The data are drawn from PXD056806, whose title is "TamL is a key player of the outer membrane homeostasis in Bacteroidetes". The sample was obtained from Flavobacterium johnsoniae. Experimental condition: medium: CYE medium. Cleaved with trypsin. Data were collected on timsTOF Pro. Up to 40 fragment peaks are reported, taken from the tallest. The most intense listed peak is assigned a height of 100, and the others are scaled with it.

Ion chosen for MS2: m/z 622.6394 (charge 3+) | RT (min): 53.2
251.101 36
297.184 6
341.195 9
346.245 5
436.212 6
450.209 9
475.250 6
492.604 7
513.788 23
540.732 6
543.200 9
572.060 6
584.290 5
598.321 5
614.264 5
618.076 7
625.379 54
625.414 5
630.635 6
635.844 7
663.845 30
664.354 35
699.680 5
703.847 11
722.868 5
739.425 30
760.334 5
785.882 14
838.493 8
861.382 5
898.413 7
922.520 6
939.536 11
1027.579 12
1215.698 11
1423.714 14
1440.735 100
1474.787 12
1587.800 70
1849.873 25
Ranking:
* DYFNGGWSTVNPQKPR | near certain, 99%
Elemental formula: C84H120N24O25 | Mass error: +5.7 ppm | Bond coverage: 9 of 15 | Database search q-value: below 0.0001
Matched peaks: {"y5": 625.379, "y6": 739.425, "y7": 838.493, "y8": 939.536, "y9 2+": 513.788, "y12 2+": 663.845, "y13": 1440.735, "y14": 1587.800, "y15 3+": 584.290, "y8-NH3": 922.520, "y10-NH3 2+": 598.321, "y13-NH3": 1423.714, "y14-NH3 2+": 785.882, "a2": 251.101}